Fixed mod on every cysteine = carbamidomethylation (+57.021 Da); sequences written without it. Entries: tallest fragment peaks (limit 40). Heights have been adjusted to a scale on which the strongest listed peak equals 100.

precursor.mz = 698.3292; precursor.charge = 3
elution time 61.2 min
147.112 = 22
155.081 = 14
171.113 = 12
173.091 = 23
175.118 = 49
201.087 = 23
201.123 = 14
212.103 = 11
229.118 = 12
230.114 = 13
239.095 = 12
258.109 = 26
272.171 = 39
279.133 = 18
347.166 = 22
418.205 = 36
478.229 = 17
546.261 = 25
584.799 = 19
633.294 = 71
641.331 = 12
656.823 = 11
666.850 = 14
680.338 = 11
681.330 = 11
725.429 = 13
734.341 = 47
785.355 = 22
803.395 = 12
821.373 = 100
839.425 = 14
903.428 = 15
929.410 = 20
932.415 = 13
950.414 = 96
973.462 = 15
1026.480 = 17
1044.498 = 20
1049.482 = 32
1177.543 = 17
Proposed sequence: AEGATLSNATGAVESTSQAGDR
Est. probability: 99%
PTMs: none; Elemental formula: C82H137N27O37; Theoretical neutral mass: 2091.9669 Da; Precursor error: -0.5 ppm; Taxon: Mus musculus; Neutral mass: 2091.966 Da; Residues the ladder does not order: A1-E2, A4-T10, G20-D21
Fragment matches: y1 (175.118), y3 (347.166), y4 (418.205), y5 (546.261), y6 (633.294), y7 (734.341), y8 (821.373), y9 (950.414), y10 (1049.482), y12 (1177.543), b2 (201.087), b3 (258.109), b11 (973.462), b12 (1044.498), y9-H2O (932.415), b12-H2O (1026.480), a2 (173.091), a3 (230.114), int AV (171.113), int LS (201.123), int VE (229.118)

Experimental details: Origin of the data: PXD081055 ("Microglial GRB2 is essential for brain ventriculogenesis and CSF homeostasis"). The analysed material came from Mus musculus. Whole brain lysed in RIPA, reduced, alkylated, chloroform/methanol precipitated, LysC/trypsin digested, C18 desalted; nanoLC (nanoACQUITY C18, 180 min gradient) on Q Exactive Plus, data-dependent top-20 HCD, label-free quantification. Recorded for this sample: material: whole brain; genotype: microglia-specific Grb2 knockout (Cx3cr1-Cre Grb2 fl/fl); health: hydrocephalus. Cleaved with trypsin. The mass spectrometer used was Q Exactive Plus, with HCD as the fragmentation method.